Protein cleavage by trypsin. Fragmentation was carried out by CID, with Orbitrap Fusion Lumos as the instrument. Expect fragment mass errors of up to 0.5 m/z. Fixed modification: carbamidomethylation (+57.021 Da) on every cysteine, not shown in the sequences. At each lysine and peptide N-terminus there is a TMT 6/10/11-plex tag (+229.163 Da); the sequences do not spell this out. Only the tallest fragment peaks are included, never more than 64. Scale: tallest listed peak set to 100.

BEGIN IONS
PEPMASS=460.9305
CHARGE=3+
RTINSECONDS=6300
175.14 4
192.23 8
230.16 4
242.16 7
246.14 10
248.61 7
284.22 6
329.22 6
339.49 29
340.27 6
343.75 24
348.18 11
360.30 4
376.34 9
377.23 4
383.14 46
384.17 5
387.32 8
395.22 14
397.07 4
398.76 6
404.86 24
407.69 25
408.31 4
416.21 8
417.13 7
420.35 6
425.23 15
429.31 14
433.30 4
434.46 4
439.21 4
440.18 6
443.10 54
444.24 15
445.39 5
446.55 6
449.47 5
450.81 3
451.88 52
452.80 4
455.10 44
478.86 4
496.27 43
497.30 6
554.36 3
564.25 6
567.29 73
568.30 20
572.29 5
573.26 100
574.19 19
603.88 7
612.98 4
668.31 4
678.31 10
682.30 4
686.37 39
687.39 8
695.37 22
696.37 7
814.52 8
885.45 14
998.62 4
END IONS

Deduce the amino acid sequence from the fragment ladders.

With a charge of 3+, the precursor at m/z 460.9305 amounts to 1379.770 Da as a neutral molecule.

For the y series, read from the C-terminus and start from water plus a proton (19.018):
y1 175.14: +156.12 = R
y2 246.14: +71.00 = A
y3 383.14: +137.00 = H
y4 496.27: +113.13 = L/I
y5 567.29: +71.02 = A
y6 695.37: +128.08 = Q
MH+ exceeds the last y ion by 685.41, corresponding to perhaps K(+229.16) + V, after taking off the terminal +229.16 (order unknown)

b-ion series, N-terminus onward, starting at 1.007 (a proton):
b? 573.26: +572.25 = a stretch that the mass alone does not identify
b? 686.37: +113.11 = L/I
b? 814.52: +128.15 = Q
b? 885.45: +70.93 = A
b? 998.62: +113.17 = L/I
Delta mass, final b ion to full peptide (MH+ minus water): 364.15 = a stretch that the mass alone does not identify

Sequence with mass gaps: {572.25}LQALHAR. I and L are not distinguished.

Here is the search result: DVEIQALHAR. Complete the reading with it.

572.25 Da is [+229.1629]-DVE, whose residues add up to 572.301.
Calculated mass 1379.772 Da; observed 1379.770 Da.

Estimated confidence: very strong, 99%
Labelled peaks: [(573.26, "b3"), (567.29, "y5"), (443.10, "b6++"), (383.14, "y3"), (455.10, "p-H2O+++"), (496.27, "y4"), (686.37, "b4"), (407.69, "b5++"), (404.86, "y7++"), (343.75, "b4++"), (695.37, "y6"), (574.19, "b3 iso1"), (885.45, "b6"), (348.18, "y6++"), (678.31, "y6-NH3"), (246.14, "y2"), (687.39, "b4 iso1"), (192.23, "y3++"), (416.21, "a2"), (814.52, "b5"), (603.88, "b9++"), (248.61, "y4++"), (696.37, "y6 iso1"), (497.30, "y4 iso1"), (284.22, "y5++"), (384.17, "y3 iso1"), (998.62, "b7"), (175.14, "y1"), (668.31, "b4-H2O")]